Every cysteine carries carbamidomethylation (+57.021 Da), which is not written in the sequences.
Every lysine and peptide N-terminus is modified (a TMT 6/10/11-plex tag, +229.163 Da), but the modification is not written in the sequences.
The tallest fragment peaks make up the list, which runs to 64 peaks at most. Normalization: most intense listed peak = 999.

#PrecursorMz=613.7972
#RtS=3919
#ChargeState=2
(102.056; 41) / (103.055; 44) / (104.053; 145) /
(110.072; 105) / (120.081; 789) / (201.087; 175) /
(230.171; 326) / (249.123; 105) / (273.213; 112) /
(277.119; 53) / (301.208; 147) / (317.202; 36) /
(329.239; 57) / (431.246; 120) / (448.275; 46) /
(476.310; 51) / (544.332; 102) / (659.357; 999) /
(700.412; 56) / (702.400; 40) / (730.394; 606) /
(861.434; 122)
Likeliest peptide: SNIDAMFEA (confident, 99%)
Chemical formula: C50[13C]4H84N11[15N]O18S
Error: -4.3 ppm
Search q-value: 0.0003
Order taken from the database: F7-A9
Assignments:
- 102.056: imm. E
- 104.053: imm. M
- 120.081: imm. F
- 201.087: y2-H2O
- 230.171: intact tag
- 249.123: int. FE-CO
- 277.119: int. FE
- 317.202: b1
- 431.246: b2
- 544.332: b3
- 659.357: b4
- 702.400: a5
- 730.394: b5
- 861.434: b6

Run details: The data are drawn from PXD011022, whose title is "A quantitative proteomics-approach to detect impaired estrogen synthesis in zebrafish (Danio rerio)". Sample from Danio rerio. Tissue homogenized in urea/thiourea/CHAPS/TEAB; TCEP reduction, iodoacetamide alkylation, overnight trypsin digestion; TMT-6plex labelling and pooling; nanoLC gradient 5–95% acetonitrile, data-dependent acquisition on Q Exactive. Sample conditions: material: liver; time: 21 days exposure. Protease used: trypsin. Spectra were acquired on Q Exactive.